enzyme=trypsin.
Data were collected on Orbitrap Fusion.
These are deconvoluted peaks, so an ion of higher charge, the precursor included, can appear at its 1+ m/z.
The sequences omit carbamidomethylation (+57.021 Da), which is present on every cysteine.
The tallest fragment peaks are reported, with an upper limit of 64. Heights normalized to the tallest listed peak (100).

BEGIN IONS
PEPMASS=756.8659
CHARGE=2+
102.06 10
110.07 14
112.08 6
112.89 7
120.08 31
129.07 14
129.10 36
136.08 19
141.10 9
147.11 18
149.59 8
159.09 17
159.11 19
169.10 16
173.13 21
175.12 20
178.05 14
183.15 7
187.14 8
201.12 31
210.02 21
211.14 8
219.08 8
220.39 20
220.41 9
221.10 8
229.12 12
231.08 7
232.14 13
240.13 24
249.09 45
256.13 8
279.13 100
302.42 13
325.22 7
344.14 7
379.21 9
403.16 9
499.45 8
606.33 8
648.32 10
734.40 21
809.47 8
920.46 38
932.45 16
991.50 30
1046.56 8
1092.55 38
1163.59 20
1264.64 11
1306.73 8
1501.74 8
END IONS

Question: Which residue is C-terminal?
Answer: That is arginine (R).

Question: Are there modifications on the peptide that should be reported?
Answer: Yes. Present: oxidation on M1.

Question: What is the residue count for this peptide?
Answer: A total of 13 residues.

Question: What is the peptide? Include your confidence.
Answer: {"M[Oxidation]TTATAWQNLFGR": "confident"}

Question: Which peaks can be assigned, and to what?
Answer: 175.12 [y(1)]; 232.14 [y(2)]; 379.21 [y(3)]; 606.33 [y(5)]; 734.40 [y(6)]; 920.46 [y(7)]; 991.50 [y(8)]; 1092.55 [y(9)]; 1163.59 [y(10)]; 1264.64 [y(11)]; 249.09 [b(2)]; 231.08 [b(2)-H2O]; 403.16 [b(4)-H2O]; 221.10 [a(2)]; 120.08 [imm(F)]; 159.09 [imm(W)]

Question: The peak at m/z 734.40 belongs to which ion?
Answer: At m/z 734.40 the ion is y(6), which denotes the last 6 residues (QNLFGR), charge 1+.

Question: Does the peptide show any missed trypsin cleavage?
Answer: Missed sites: 0.

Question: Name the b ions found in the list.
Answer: b2.

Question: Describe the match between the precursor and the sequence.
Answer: The theoretical m/z is 756.8668, which gives an error of -1.2 ppm.